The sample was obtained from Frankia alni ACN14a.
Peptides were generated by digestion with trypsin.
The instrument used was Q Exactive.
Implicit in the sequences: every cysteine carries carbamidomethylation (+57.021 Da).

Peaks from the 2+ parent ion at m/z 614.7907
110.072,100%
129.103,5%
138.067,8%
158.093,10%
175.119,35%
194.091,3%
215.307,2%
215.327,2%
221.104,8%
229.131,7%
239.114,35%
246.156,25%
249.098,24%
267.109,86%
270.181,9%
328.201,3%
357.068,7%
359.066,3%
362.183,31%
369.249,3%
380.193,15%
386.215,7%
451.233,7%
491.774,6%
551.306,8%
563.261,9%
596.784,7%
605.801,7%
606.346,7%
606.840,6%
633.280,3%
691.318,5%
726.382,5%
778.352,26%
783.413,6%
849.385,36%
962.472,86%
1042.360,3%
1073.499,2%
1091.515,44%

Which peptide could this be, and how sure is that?
* HELASQGMEAR: very high

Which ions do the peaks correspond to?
{"110.07": "imm(H)", "962.47": "y9+", "267.11": "b2+", "1091.52": "y10+", "849.39": "y8+", "239.11": "a2+", "175.12": "y1+", "362.18": "b3-H2O+", "778.35": "y7+", "246.16": "y2+", "249.10": "b2-H2O+", "380.19": "b3+", "158.09": "y1-NH3+", "563.26": "y5+", "229.13": "y2-NH3+", "451.23": "b4+", "691.32": "y6+", "1073.50": "y10-H2O+"}

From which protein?
Phage shock protein (FRAAL5728, Q0RDV6), residues 204 to 214.

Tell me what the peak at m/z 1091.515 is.
m/z 1091.515 is labelled y10+, which refers to the last 10 residues (ELASQGMEAR), charge 1+.

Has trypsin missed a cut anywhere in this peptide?
No, none.

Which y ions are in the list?
y1, y2, y5, y6, y7, y8, y9 and y10.